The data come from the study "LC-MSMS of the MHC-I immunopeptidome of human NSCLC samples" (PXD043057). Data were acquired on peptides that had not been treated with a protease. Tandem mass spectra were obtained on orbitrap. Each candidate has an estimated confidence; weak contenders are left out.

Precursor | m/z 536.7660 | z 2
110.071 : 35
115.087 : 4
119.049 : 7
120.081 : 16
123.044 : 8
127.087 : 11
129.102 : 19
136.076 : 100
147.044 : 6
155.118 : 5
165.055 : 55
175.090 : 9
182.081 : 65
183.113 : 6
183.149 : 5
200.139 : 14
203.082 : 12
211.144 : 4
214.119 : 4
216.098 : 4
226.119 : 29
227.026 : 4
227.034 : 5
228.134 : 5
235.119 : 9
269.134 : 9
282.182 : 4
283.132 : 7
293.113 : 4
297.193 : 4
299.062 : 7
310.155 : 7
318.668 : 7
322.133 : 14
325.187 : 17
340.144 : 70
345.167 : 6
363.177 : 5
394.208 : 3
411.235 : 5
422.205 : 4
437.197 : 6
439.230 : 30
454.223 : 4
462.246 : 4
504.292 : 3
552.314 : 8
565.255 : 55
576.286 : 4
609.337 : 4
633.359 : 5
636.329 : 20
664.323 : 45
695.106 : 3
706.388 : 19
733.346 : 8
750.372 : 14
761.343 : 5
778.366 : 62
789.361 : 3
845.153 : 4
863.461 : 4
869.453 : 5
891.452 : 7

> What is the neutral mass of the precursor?
1071.517 Da, i.e. (m/z − 1.00728) × 2.

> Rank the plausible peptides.
AMHPQVNIY - 99%

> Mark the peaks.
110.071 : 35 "immonium H"
115.087 : 4 "?"
119.049 : 7 "?"
120.081 : 16 "?"
123.044 : 8 "?"
127.087 : 11 "?"
129.102 : 19 "?"
136.076 : 100 "immonium Y"
147.044 : 6 "?"
155.118 : 5 "?"
165.055 : 55 "?"
175.090 : 9 "a2"
182.081 : 65 "y1"
183.113 : 6 "?"
183.149 : 5 "?"
200.139 : 14 "internal QV-28"
203.082 : 12 "?"
211.144 : 4 "?"
214.119 : 4 "internal VN"
216.098 : 4 "?"
226.119 : 29 "internal PQ"
227.026 : 4 "?"
227.034 : 5 "?"
228.134 : 5 "internal QV"
235.119 : 9 "internal HP"
269.134 : 9 "?"
282.182 : 4 "?"
283.132 : 7 "b5(2+)"
293.113 : 4 "?"
297.193 : 4 "?"
299.062 : 7 "?"
310.155 : 7 "?"
318.668 : 7 "?"
322.133 : 14 "b3-18"
325.187 : 17 "internal PQV"
340.144 : 70 "b3"
345.167 : 6 "?"
363.177 : 5 "internal HPQ"
394.208 : 3 "?"
411.235 : 5 "?"
422.205 : 4 "?"
437.197 : 6 "b4"
439.230 : 30 "internal PQVN"
454.223 : 4 "?"
462.246 : 4 "internal HPQV"
504.292 : 3 "?"
552.314 : 8 "internal PQVNI"
565.255 : 55 "b5"
576.286 : 4 "?"
609.337 : 4 "?"
633.359 : 5 "?"
636.329 : 20 "y5"
664.323 : 45 "b6"
695.106 : 3 "?"
706.388 : 19 "?"
733.346 : 8 "?"
750.372 : 14 "a7"
761.343 : 5 "b7-17"
778.366 : 62 "b7"
789.361 : 3 "?"
845.153 : 4 "?"
863.461 : 4 "a8"
869.453 : 5 "?"
891.452 : 7 "b8"

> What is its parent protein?
Fascin (FSCN1, Q16658), residues 137 to 145.

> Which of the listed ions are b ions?
b3, b4, b5, b6, b7 and b8.

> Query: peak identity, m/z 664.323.
The signal at m/z 664.323 is annotated b6: the first 6 residues (AMHPQV), charge 1+.

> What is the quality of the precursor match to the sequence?
Error in ppm: +0.3 (calculated m/z 536.7659).